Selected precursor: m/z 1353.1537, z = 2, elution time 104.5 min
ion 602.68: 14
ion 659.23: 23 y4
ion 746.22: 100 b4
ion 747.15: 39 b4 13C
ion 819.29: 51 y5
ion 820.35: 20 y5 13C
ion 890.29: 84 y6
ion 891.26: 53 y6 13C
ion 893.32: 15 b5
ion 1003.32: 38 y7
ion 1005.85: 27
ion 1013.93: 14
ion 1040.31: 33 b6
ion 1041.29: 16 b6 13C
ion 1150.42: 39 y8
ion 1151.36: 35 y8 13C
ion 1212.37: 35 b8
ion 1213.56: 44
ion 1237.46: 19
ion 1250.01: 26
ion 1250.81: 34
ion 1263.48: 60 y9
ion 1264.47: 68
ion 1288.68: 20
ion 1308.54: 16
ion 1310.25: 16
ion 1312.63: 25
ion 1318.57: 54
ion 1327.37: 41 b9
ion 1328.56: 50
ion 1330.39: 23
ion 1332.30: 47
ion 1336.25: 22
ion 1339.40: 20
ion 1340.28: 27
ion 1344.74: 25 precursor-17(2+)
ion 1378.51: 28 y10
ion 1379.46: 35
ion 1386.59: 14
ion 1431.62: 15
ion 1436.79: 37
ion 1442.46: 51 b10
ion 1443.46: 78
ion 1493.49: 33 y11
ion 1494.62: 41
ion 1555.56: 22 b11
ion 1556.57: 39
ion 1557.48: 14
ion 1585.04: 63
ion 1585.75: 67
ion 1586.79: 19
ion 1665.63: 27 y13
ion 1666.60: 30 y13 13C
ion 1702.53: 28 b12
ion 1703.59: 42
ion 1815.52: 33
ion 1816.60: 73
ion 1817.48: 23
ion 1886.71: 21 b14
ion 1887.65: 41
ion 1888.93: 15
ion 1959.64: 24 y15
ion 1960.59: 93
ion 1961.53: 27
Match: (tmt)-C(cam)LQDFFGDDDIFIAC(cam)GPEK(tmt)
Certainty: firm
Mods: a TMT 6/10/11-plex tag on the N-terminus, carbamidomethylation on C1, carbamidomethylation on C15 and a TMT 6/10/11-plex tag on K19 | Elemental formula: C115[13C]8H183N25[15N]2O37S2 | Precursor mass error: +0.4 ppm | Intensity explained: 42% | Cleavages seen: 11 of 18 | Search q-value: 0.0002 | Source protein: Serine/threonine-protein kinase DCLK1 (Dclk1, Q9JLM8) | Protein's organism: Mus musculus | Precursor neutral mass: 2704.293 Da | Termini: one end was not made by the enzyme

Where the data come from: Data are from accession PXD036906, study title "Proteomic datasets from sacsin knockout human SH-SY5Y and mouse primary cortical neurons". Species sampled: Mus musculus. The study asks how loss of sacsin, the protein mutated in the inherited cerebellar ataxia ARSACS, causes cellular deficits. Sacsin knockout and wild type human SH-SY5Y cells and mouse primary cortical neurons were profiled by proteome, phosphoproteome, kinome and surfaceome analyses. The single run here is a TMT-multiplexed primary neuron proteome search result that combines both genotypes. The proteins had been digested by trypsin. Spectra were acquired by CID fragmentation. Fragment tolerance: 0.5 m/z.